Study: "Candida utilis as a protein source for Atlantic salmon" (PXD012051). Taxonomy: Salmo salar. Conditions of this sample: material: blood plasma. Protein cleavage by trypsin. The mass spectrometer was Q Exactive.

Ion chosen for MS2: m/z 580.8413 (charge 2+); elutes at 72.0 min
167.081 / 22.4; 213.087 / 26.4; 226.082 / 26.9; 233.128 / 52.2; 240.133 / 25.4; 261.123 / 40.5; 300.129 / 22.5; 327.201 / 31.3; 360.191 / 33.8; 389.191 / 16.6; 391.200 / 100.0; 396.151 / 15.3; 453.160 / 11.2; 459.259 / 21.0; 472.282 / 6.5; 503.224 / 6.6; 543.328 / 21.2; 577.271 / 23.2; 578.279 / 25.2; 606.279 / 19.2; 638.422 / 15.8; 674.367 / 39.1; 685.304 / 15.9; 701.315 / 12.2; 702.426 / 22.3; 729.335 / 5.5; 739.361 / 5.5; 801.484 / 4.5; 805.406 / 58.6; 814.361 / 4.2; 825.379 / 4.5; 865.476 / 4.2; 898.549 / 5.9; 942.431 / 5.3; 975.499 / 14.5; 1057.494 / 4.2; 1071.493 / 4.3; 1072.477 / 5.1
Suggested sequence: VVPYVVIPM(ox)K
Estimated probability: 90%
PTMs: oxidation on M9
Backbone bonds with an ion: 3 of 9
From protein: Complement C3 (LOC106605128, A0ABM3ETF7)
Position in protein: 899-908
Protein's organism: Salmo salar
Matched peaks:
y3 391.200
y3-64 327.201
y6 702.426
b4 459.259
y6-64 638.422
y7-64 801.484
y7 865.476